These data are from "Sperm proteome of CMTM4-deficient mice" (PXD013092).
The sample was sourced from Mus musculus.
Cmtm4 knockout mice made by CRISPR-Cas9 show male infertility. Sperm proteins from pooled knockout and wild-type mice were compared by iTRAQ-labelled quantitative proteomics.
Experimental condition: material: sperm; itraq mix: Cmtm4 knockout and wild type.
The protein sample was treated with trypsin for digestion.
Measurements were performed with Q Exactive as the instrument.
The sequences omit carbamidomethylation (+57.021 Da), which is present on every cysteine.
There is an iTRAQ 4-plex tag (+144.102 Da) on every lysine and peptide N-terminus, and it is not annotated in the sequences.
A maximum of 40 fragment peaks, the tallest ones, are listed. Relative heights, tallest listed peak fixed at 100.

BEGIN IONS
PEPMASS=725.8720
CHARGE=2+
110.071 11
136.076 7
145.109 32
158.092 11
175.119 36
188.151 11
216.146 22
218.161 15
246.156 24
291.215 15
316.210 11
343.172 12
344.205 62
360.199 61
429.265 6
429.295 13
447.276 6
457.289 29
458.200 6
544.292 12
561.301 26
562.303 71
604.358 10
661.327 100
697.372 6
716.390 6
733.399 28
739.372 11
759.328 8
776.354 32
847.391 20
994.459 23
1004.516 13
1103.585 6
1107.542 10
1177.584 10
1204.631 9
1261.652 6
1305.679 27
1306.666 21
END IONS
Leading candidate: AQIFAN(+0.98)SVDNAR (confidence 99%)
Mods: deamidation on N6; Molecular formula: C59[13C]3H99N18[15N]O21; Calculated monoisotopic mass: 1449.7334 Da; Precursor error: -2.7 ppm; Intensity explained: 63%; Bond coverage: 9 of 11; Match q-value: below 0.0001; Source protein: Keratin, type I cytoskeletal 18 (Krt18, P05784); Residues the ladder does not order: S7-D9
Interpreted peaks: intact tag (145.109); y1-17 (158.092); y1 (175.119); a1 (188.151); b1 (216.146); y2 (246.156); a2 (316.210); y3-17 (343.172); b2 (344.205); y3 (360.199); a3 (429.295); b3 (457.289); y4-17 (458.200); b4 (604.358); y6 (661.327); y7-17 (759.328); y7 (776.354); y8 (847.391); y9 (994.459); y10 (1107.542)